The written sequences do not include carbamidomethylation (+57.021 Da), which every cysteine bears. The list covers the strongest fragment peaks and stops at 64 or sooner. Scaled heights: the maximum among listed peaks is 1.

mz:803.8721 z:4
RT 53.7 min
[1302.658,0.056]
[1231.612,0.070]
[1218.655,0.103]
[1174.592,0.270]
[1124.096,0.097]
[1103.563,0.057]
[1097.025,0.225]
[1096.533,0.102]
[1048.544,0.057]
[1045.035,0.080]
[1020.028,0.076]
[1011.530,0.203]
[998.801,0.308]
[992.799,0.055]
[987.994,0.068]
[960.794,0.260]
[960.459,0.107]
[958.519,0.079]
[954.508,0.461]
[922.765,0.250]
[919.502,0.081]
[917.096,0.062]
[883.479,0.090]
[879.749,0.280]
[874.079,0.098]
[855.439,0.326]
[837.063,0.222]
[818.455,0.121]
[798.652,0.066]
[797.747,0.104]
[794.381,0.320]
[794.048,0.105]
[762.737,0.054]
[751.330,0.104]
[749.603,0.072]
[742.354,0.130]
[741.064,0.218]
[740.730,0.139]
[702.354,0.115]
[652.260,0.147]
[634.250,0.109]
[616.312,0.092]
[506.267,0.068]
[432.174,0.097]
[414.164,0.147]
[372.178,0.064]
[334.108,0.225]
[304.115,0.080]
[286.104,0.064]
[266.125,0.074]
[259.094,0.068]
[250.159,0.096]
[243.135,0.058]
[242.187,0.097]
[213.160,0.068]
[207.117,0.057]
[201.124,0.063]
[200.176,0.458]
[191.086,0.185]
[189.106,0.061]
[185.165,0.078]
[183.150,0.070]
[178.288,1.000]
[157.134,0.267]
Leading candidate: GAHIYAEIVGYGATSDGADMVAPSGEGAVRCM 90%
Modified residues: only the fixed ones; Monoisotopic mass: 3211.4373 Da; Intensity explained: 25%; Backbone bonds with an ion: 9 of 31; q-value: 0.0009; Measured neutral mass: 3211.459 Da
Fragment matches: {"954.508": "b9", "855.439": "b8", "794.381": "b16-H2O(2+)", "1174.592": "b11", "1011.530": "b10", "742.354": "b7", "702.354": "b14(2+)", "616.312": "b12(2+)", "304.115": "TSD internal", "266.125": "b3", "1231.612": "b12", "506.267": "b10(2+)", "286.104": "TSD-H2O internal", "1302.658": "b13"}

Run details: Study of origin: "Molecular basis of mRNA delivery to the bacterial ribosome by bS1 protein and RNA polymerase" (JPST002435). The material is from Escherichia coli. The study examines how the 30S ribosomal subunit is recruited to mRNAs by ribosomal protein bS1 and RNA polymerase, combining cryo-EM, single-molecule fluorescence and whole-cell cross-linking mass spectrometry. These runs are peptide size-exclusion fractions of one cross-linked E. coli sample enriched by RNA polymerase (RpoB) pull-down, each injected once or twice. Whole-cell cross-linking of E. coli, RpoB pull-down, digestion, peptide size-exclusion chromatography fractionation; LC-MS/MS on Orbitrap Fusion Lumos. Experimental condition: fraction: peptide SEC fraction 7. Enzyme used for proteolysis: trypsin. Run on Orbitrap Fusion Lumos, fragmented with HCD.